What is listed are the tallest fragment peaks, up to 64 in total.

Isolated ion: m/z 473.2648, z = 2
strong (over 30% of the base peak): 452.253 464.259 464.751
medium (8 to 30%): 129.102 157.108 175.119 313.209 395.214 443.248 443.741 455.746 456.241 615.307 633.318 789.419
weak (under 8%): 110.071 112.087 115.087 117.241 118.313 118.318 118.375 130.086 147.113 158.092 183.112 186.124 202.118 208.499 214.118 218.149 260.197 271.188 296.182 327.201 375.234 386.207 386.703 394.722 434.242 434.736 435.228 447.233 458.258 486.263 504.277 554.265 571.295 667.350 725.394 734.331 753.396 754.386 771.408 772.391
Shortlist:
#1 RREELSR: 98%
Modifications: none | Molecular formula: C37H68N16O13 | Calculated monoisotopic mass: 944.5152 Da | Error: -0.1 ppm | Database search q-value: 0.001 | Source protein: Intermembrane lipid transfer protein VPS13C (VPS13C, Q709C8) | Residues: 3502-3508 | Protein's organism: Homo sapiens | Measured neutral mass: 944.515 Da | Stretches of unproven order: L5-S6
Fragment matches: parent-NH3^2 = 464.751, parent-H2O^2 = 464.259, y6^2 = 395.214, y1 = 175.119, b2 = 313.209, y6 = 789.419, y1-H2O = 157.108, y5-H2O = 615.307, y5 = 633.318, y3 = 375.234, immonium R-NH3 = 112.087, y4 = 504.277, y6-NH3 = 772.391, y1-NH3 = 158.092, b6^2 = 386.207, b6-H2O = 753.396, b6-NH3 = 754.386, b2-NH3 = 296.182, y4-H2O = 486.263, y6-NH3^2 = 386.703, b6 = 771.408, b4-NH3 = 554.265, b5-NH3 = 667.350, b4 = 571.295

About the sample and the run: Taxonomy: Homo sapiens. Recorded for this sample: material: right atrium biopsy; clinical group: mitral valve regurgitation; fraction: 4. The sample was digested using trypsin. Spectra were recorded on Q Exactive using HCD fragmentation.